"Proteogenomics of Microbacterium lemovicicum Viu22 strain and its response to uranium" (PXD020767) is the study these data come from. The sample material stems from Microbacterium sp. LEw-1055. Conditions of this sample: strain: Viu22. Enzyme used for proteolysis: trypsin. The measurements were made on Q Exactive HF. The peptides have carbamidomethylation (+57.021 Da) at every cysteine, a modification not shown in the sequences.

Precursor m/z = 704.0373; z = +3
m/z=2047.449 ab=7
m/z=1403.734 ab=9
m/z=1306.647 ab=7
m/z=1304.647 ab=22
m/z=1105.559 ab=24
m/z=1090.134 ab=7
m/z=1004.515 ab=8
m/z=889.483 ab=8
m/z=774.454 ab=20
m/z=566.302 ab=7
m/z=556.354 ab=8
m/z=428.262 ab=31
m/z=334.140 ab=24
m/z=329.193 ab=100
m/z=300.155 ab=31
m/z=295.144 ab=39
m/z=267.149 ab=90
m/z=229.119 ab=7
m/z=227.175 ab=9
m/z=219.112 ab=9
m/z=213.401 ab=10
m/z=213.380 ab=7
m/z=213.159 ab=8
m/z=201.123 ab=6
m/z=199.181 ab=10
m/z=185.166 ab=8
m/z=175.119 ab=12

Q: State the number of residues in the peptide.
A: 19 residues in total.

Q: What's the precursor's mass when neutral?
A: 2109.090 Da, i.e. (m/z − 1.00728) × 3.

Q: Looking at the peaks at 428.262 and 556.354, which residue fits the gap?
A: Observed 128.092, residue mass 128.095, matched to lysine (K).

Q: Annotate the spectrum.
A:
175.119,y1
329.193,y3
428.262,y4
556.354,y5
774.454,y7
889.483,y8
1004.515,y9
1105.559,y10
1304.647,y12
1403.734,y13
295.144,b2
267.149,a2
185.166,int. IV-CO
199.181,int. LI-CO
201.123,int. DL-CO
213.159,int. IV
219.112,int. FA
227.175,int. LI
229.119,int. DL
300.155,int. ADL
334.140,int. FAD

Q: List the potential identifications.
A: {"FFADLIVAQTDDAFKVPGR": "99%"}